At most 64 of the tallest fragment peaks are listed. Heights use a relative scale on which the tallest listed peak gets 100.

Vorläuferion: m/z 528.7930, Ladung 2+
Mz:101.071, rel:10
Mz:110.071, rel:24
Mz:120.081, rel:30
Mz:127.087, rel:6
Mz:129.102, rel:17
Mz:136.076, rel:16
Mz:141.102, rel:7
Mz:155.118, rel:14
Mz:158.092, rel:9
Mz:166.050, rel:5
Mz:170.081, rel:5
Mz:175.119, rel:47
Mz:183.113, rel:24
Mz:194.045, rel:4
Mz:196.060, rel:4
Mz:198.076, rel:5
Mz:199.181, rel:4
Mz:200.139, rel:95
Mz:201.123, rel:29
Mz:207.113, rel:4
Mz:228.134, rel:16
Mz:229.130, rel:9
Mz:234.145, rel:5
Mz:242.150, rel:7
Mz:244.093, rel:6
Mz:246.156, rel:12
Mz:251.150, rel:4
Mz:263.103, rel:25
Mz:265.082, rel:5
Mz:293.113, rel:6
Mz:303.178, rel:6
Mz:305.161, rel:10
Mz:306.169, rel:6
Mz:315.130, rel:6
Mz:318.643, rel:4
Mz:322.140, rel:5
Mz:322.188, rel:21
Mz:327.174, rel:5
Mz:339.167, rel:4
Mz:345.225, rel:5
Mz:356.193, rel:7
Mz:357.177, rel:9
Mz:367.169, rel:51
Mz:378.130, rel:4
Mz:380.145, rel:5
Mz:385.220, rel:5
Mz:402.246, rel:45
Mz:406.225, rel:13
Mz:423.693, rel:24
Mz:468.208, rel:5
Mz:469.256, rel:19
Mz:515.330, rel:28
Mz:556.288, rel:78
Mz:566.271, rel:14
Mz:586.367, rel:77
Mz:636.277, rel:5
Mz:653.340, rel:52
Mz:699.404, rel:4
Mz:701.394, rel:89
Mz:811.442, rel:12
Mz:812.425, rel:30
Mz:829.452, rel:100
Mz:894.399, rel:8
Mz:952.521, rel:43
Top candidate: NLQDALGVAR [99%]
Modifications: none; Elemental formula: C44H77N15O15; Monoisotopic mass: 1055.5724 Da; Bond coverage: 8 of 9
Labelled peaks:
mz,ion
101.071,imm(Q)
158.092,y1-NH3
175.119,y1
200.139,a2
228.134,b2
229.130,y2-NH3
242.150,int. LQ
244.093,int. QD
246.156,y2
315.130,int. QDA
339.167,b3-NH3
345.225,y3
356.193,b3
357.177,int. LQD
385.220,y4-NH3
402.246,y4
406.225,y8-H2O++
515.330,y5
586.367,y6
701.394,y7
812.425,y8-NH3
829.452,y8

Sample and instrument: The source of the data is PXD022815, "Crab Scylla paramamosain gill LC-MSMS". Material from Scylla paramamosain was analysed. Peptides were generated by digestion with trypsin. Run on Orbitrap Fusion Lumos, fragmented with HCD.